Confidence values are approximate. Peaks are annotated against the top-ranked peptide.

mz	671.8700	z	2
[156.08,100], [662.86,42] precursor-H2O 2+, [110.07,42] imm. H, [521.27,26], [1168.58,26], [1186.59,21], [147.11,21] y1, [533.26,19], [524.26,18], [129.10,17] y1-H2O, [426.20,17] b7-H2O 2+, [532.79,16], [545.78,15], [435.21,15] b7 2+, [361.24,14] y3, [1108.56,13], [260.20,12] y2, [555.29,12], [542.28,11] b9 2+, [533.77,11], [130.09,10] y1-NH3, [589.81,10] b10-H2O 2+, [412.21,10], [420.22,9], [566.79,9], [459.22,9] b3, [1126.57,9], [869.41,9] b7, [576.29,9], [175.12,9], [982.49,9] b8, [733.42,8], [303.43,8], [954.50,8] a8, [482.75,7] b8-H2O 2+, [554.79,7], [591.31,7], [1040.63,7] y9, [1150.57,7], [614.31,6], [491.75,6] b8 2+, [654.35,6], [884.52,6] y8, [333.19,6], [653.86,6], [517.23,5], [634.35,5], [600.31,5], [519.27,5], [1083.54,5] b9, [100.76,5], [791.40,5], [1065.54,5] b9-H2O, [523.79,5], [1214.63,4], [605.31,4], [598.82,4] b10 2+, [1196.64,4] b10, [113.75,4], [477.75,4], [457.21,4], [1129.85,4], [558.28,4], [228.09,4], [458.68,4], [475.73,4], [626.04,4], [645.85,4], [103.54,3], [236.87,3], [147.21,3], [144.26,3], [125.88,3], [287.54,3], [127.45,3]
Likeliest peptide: (fo)-HHRPGQQITLK
ID confidence: moderate
Other candidates: none found

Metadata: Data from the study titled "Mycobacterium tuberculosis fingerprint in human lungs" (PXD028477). The study's record names Homo sapiens and Mycobacterium tuberculosis H37Rv. Proteins were digested with trypsin. The instrument in this experiment was Q Exactive HF-X.